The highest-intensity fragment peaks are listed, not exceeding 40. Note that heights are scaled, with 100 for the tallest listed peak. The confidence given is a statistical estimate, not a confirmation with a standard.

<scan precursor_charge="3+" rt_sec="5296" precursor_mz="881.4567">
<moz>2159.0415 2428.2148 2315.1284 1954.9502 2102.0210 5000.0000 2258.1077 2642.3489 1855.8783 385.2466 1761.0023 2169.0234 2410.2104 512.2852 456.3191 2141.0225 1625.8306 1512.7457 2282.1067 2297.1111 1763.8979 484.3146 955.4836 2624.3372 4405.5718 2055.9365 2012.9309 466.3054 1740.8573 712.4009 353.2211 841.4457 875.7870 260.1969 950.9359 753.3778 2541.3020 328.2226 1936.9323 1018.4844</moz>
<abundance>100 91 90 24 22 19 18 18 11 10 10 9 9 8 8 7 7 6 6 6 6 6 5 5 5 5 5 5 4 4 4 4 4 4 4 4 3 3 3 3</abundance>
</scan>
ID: TLLGVGFVDDLKQDWNETVHDIK
Probability correct: 0.99
Chemical formula: C119H184N30O38 | Error: +3.6 ppm | Share of listed intensity explained: 85% | Backbone bonds with an ion: 16 of 22 | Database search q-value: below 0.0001 | Observed mass: 2641.348 Da
Matched peaks: y2 = 260.1969, b3 = 328.2226, b4 = 385.2466, a5 = 456.3191, b5-H2O = 466.3054, b5 = 484.3146, y4 = 512.2852, y6 = 712.4009, y7 = 841.4457, p-NH3^3 = 875.7870, y8 = 955.4836, y12 = 1512.7457, y13 = 1625.8306, y14 = 1740.8573, y15 = 1855.8783, y16-H2O = 1936.9323, y16 = 1954.9502, y17 = 2102.0210, y18-H2O = 2141.0225, y18 = 2159.0415, y19 = 2258.1077, y20-H2O = 2297.1111, y20 = 2315.1284, y21-H2O = 2410.2104, y21 = 2428.2148, y22 = 2541.3020, p = 2642.3489

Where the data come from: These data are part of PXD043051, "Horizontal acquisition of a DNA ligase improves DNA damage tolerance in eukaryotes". Sample species: Adineta vaga. Recorded for this sample: material: whole animal soluble protein extract. The peptides result from digestion with trypsin. Mass spectrometer used: timsTOF Pro.